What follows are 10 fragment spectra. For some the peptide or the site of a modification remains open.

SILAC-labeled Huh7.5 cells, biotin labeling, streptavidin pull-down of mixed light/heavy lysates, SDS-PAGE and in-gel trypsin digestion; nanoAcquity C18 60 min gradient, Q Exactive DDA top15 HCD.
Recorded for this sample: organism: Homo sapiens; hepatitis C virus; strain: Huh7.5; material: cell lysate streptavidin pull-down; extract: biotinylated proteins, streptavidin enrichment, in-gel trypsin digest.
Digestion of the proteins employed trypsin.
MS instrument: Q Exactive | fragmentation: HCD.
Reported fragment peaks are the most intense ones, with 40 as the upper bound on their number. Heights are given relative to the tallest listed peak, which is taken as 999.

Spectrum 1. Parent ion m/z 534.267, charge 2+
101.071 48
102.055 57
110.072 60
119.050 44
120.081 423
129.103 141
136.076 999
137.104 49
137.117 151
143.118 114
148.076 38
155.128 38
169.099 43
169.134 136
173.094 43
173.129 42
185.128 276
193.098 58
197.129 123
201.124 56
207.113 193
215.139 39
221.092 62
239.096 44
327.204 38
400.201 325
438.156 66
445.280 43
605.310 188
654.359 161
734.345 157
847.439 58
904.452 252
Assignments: 136.076 (immonium Y), 120.081 (immonium F), 185.128 (y1), 904.452 (y7), 605.310 (y4), 734.345 (y5), 221.092 (b2), 847.439 (y6), 193.098 (a2), 102.055 (immonium E), 445.280 (y3)
Rank 1: YGLEC(cam)LFR(+10)
Reliability: firm, 99%

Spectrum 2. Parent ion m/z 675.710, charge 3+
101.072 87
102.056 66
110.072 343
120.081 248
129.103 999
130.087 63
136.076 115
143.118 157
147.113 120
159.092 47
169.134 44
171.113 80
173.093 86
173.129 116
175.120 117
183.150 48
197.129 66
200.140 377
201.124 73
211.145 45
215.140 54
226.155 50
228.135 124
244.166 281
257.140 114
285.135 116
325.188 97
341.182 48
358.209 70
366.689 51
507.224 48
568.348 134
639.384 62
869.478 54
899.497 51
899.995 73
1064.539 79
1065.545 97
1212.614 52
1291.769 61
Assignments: 129.103 (a1), 200.140 (a2), 110.072 (immonium H), 244.166 (y2), 568.348 (y5), 228.135 (b2), 147.113 (y1), 325.188 (b3), 899.995 (y16^2 M+1), 358.209 (y3), 102.056 (immonium E), 197.129 (internal LT-H2O), 130.087 (y1-NH3), 639.384 (y6), 869.478 (y8), 215.140 (internal LT), 899.497 (y16^2), 226.155 (y2-H2O), 183.150 (internal PI-CO), 341.182 (y3-NH3), 211.145 (internal PI)
Rank 1: (cam)-VAPEEHPILLTEAPLNPK
Reliability: tentative, 40%
Lower-ranked matches: anything else [tentative, 60%]

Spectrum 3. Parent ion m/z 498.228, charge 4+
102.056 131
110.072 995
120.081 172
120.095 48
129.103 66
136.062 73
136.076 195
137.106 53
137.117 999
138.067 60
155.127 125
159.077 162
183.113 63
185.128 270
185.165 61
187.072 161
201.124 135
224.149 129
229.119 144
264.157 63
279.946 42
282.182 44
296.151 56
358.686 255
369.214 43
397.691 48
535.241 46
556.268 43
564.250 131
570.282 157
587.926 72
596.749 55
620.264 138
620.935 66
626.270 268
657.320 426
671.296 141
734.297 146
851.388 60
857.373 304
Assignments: 110.072 (immonium H), 657.320 (y6), 185.128 (y1), 626.270 (y17^3), 159.077 (internal AS), 187.072 (internal DA), 570.282 (y5), 734.297 (y13^2), 229.119 (b2), 201.124 (a2), 564.250 (y15^3), 102.056 (immonium E), 224.149 (internal SK(+8)), 587.926 (y16^3), 851.388 (y8), 397.691 (y7^2), 535.241 (y14^3), 282.182 (y2), 369.214 (y3)
Rank 1: IDASK(+8)NEEDEGHSNSSPR(+10)
Reliability: firm, 99%

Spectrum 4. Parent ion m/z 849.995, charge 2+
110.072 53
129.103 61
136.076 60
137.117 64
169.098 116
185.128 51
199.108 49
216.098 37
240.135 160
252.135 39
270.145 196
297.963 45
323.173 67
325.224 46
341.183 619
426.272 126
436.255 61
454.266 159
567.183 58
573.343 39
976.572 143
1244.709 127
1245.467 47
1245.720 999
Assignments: 1245.720 (y12), 341.183 (b4), 270.145 (b3), 240.135 (internal PAA), 454.266 (b5), 426.272 (a5), 169.098 (internal PA), 323.173 (b4-H2O), 436.255 (b5-H2O), 185.128 (y1), 199.108 (b2), 252.135 (b3-H2O), 216.098 (internal SQ)
Rank 1: TPAAIPATPVAVSQPIR(+10)
Reliability: good, 90%

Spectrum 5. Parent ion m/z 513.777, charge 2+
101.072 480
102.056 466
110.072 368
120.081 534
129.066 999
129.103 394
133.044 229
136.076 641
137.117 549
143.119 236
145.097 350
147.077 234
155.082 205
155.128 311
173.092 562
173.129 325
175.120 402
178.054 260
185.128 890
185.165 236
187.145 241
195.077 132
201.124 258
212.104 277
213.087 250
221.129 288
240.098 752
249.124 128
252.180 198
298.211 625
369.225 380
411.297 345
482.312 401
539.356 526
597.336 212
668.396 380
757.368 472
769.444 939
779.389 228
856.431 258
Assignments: 769.444 (y6), 185.128 (y1), 240.098 (b2-H2O), 298.211 (y2), 539.356 (y4), 101.072 (immonium Q), 102.056 (a1), 668.396 (y5), 411.297 (y3)
Rank 1: EQTEQILR(+10)
Reliability: firm, 99%

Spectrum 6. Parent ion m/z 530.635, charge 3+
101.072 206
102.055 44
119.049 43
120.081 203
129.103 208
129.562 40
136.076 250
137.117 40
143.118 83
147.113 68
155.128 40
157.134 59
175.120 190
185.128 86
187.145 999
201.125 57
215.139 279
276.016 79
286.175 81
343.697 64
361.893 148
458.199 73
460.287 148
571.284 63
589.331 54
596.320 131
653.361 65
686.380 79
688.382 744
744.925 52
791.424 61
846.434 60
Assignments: 187.145 (a2), 688.382 (y13^2), 215.139 (b2), 175.120 (y1), 460.287 (y4), 596.320 (y11^2), 185.128 (internal IA), 286.175 (b3), 686.380 (y6), 343.697 (y6^2), 791.424 (b8), 157.134 (internal IA-CO), 589.331 (y5), 744.925 (y14^2), 102.055 (immonium E)
Rank 1: TIAIIAEGIPEALTR plus a sodium ion in place of a proton (+21.982 Da), site not determined
Reliability: good, 90%

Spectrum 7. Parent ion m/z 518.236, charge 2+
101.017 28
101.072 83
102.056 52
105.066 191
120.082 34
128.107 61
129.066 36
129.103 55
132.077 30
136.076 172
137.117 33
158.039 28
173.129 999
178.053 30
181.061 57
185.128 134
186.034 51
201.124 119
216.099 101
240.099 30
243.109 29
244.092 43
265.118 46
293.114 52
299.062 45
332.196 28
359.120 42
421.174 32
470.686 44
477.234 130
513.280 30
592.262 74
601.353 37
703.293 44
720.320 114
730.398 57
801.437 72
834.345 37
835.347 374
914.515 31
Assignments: 173.129 (a2), 835.347 (y6), 136.076 (immonium Y), 185.128 (y1), 477.234 (y3), 201.124 (b2), 720.320 (y5), 216.099 (internal DQ-CO), 101.072 (immonium Q), 592.262 (y4), 102.056 (immonium E), 293.114 (internal YE), 265.118 (internal YE-CO), 703.293 (y5-NH3), 244.092 (internal DQ), 359.120 (internal DQD)
Rank 1: SIDQDYER(+10)
Reliability: firm, 99%

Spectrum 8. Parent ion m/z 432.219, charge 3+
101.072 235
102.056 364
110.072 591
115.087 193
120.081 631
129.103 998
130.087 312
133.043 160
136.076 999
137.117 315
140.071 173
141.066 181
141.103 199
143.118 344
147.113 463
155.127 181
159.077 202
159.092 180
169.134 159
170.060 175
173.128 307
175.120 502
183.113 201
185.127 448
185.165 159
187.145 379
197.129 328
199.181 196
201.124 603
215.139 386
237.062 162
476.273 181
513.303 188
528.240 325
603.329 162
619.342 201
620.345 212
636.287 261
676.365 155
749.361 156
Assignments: 110.072 (immonium H), 185.127 (y1), 528.240 (y4)
Rank 1: GHTTGLSLNNDR(+10)
Reliability: speculative, 35%
Lower-ranked matches: anything else [fair, 65%]

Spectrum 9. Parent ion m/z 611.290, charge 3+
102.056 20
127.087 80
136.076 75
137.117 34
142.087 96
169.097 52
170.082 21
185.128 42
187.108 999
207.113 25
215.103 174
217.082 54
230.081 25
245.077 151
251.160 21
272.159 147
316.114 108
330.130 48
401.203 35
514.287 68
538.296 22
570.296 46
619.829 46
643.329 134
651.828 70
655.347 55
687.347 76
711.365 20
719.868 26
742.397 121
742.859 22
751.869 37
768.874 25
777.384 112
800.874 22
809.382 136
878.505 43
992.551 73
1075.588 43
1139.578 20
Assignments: 187.108 (a2), 215.103 (b2), 245.077 (internal DE), 272.159 (y2), 809.382 (y13^2), 643.329 (y5), 742.397 (y6), 777.384 (y13-CH4SO^2), 316.114 (internal DEA), 687.347 (y11^2), 136.076 (immonium Y), 992.551 (y8), 651.828 (y10^2), 514.287 (y4), 655.347 (y11-CH4SO^2), 217.082 (internal ES), 330.130 (b3), 570.296 (y9^2), 619.829 (y10-CH4SO^2), 1075.588 (y9-CH4SO), 878.505 (y7), 185.128 (y1), 751.869 (y12^2), 401.203 (y3), 719.868 (y12-CH4SO^2), 538.296 (y9-CH4SO^2), 800.874 (y13-NH3^2), 742.859 (y12-H2O^2), 251.160 (internal NK(+8)), 1139.578 (y9), 102.056 (immonium E)
Rank 1: DVDEAYM(ox)NK(+8)VELESR(+10)
Reliability: firm, 99%

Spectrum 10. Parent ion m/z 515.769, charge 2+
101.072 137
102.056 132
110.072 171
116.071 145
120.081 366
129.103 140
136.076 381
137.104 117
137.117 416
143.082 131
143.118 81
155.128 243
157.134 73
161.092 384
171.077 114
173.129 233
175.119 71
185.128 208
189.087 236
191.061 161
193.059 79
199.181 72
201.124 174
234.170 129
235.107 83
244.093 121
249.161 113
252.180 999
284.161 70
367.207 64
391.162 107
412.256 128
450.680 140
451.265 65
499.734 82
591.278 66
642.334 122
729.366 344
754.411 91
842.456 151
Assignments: 252.180 (y2), 137.117 (y1-H2O), 161.092 (a2), 120.081 (immonium F), 729.366 (y6), 155.128 (y1), 189.087 (b2), 173.129 (internal SL-CO), 201.124 (internal SL), 842.456 (y7), 101.072 (immonium Q), 234.170 (y2-H2O), 642.334 (y5), 244.093 (internal QD), 171.077 (b2-H2O), 391.162 (internal FQD), 235.107 (internal SF), 284.161 (b3-H2O), 367.207 (y3)
Rank 1: TSLSFQDPK(+8)
Reliability: firm, 99%